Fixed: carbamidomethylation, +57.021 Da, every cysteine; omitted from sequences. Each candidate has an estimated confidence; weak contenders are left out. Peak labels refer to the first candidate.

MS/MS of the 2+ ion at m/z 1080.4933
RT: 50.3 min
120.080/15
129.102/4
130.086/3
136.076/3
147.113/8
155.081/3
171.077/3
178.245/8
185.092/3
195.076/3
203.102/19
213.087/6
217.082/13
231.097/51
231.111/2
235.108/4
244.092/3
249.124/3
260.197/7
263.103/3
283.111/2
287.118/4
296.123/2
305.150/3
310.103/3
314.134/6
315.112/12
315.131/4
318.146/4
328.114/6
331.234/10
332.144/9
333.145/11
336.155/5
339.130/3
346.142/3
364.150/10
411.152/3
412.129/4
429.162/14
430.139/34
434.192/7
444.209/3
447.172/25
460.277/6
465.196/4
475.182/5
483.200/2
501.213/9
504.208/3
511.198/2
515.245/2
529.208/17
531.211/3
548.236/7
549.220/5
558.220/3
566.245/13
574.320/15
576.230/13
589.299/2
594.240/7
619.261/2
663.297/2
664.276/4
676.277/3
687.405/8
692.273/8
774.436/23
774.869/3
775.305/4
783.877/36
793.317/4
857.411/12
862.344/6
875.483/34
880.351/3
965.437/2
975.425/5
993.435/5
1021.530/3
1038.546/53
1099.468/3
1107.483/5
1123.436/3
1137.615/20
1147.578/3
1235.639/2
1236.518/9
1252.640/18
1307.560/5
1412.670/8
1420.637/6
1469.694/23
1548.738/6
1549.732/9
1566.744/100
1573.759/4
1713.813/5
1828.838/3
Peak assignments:
- 1566.744: y_14
- 1038.546: y_9
- 231.097: b_2
- 783.877: y_14^2
- 875.483: y_8
- 430.139: int. PGCD
- 447.172: b_4
- 774.436: y_7
- 1469.694: y_13
- 1137.615: y_10
- 203.102: a_2
- 1252.640: y_11
- 529.208: int. PGCDV
- 574.320: y_5
- 120.080: imm(F)
- 429.162: b_4-H2O
- 576.230: b_5-H2O
- 217.082: int. TD
- 566.245: a_5
- 857.411: y_15^2
- 315.112: int. PGC
- 364.150: int. TDF
- 331.234: y_3
- 332.144: b_3
- 1549.732: y_14-NH3
- 692.273: int. PGCDVY
- 687.405: y_6
- 147.113: y_1
- 1412.670: y_12
- 260.197: y_2
- 594.240: b_5
- 1548.738: y_14-H2O
- 213.087: b_2-H2O
- 314.134: b_3-H2O
- 460.277: y_4
- 1713.813: y_15
- 129.102: y_1-H2O
- 315.131: int. NEA
- 235.108: int. DF-CO
- 136.076: imm(Y)
- 263.103: int. DF
- 346.142: int. TDF-H2O
- 774.869: y_14-H2O^2
- 444.209: int. SLNE
- 155.081: int. PG
- 130.086: y_1-NH3
- 1828.838: y_16
- 244.092: int. NE
Leading candidate: TETDFPGCDVYTSLNEALK, probability 0.99
Chemical formula: C93H142N22O35S
Calculated monoisotopic mass: 2158.9729 Da
Precursor mass error: -0.4 ppm
Matched intensity: 77%
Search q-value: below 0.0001
Residues whose order the peaks leave open: T1-E2

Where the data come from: This sample is of Prevotella intermedia ATCC 25611 = DSM 20706 origin. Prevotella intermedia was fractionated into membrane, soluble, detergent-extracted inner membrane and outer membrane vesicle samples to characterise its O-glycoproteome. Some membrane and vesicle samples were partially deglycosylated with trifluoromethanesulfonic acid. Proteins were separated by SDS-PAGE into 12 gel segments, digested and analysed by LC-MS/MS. Sample details: strain: ATCC 25611. The digest was prepared with trypsin. The mass spectrometer used for acquisition was Orbitrap Fusion Lumos.